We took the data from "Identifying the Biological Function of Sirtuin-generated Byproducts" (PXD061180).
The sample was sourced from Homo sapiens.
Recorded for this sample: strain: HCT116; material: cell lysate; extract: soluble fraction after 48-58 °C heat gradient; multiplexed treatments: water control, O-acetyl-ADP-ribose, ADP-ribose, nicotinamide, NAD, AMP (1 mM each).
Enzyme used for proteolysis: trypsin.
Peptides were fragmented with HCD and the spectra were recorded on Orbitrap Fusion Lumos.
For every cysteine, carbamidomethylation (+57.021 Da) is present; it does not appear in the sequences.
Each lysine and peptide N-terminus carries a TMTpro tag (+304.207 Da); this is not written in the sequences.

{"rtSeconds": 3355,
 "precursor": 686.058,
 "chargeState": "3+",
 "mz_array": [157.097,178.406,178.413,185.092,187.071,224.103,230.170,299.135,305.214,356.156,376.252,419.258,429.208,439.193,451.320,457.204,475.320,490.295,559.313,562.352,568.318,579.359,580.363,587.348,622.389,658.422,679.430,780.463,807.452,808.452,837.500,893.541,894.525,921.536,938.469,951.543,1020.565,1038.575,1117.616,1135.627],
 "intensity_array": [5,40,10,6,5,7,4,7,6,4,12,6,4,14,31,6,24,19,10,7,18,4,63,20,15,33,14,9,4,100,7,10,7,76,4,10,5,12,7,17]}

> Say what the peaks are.
internal PS-CO: 157.097
internal PS: 185.092
internal GE: 187.071
internal PSGG: 299.135
intact tag: 305.214
internal PSGGG: 356.156
b1: 376.252
y5 2+: 419.258
y1: 451.320
internal PSGGGT: 457.204
b2: 475.320
y9-H2O 2+: 559.313
y2-H2O: 562.352
y9 2+: 568.318
y2: 580.363
b3: 622.389
y3: 679.430
b5: 808.452
y5: 837.500
a6: 893.541
y6: 894.525
b6: 921.536
y7: 951.543
y8-H2O: 1020.565
y8: 1038.575
y9-H2O: 1117.616
y9: 1135.627

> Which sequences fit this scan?
AVFGELPSGGGTVEK (prob. 99%)

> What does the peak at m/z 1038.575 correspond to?
Ion y8 is the peak at m/z 1038.575: the last 8 residues (SGGGTVEK), charge 1+.

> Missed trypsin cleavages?
No, none.

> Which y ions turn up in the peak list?
y1, y2, y3, y5, y6, y7, y8 and y9.

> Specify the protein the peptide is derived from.
Galactose mutarotase (GALM, Q96C23), residues 7 to 21.